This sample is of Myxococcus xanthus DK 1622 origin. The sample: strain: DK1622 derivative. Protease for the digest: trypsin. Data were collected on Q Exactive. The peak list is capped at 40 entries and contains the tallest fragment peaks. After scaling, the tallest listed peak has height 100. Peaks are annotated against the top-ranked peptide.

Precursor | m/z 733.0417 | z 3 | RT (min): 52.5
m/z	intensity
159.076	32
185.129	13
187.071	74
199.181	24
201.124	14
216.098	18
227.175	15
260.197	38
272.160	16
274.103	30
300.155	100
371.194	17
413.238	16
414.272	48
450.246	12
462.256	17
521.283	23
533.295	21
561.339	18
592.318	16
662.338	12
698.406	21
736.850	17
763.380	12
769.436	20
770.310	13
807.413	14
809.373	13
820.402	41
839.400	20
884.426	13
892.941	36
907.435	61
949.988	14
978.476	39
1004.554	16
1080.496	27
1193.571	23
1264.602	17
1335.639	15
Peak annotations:
  260.20 y2 +LK
  462.26 y4 +SD
  533.30 y5 +A
  662.34 y6 +E
  763.38 y7 +T
  820.40 y8 +G
  907.44 y9 +S
  978.48 y10 +A
  1193.57 y12 +SQ
  1264.60 y13 +A
  1335.64 y14 +A
  736.85 y15^2 +H
  892.94 y18^2 +AIQ
  187.07 b2 +GE
  300.16 b3 +L
  413.24 b4 +I
  1004.55 b10
  884.43 y18-NH3^2
  159.08 a2
  272.16 a3
  185.13 internal-IA
  199.18 internal-LI-CO
  216.10 internal-SQ
  227.18 internal-LI
  274.10 internal-ASD
  450.25 internal-AIQH
Ranked matches:
- GELIAIQHAASQASGTEASDLK (firm, 99%)
Modifications: none; Chemical formula: C92H153N27O35; Error: +0.5 ppm; Matched intensity: 72%; Protein: WGR domain protein (MXAN_2892, Q1D8C0); Taxon: Myxococcus xanthus; Observed mass: 2196.103 Da; Order not shown by the fragments: G1-E2, A5-Q7, S11-Q12, S19-D20, L21-K22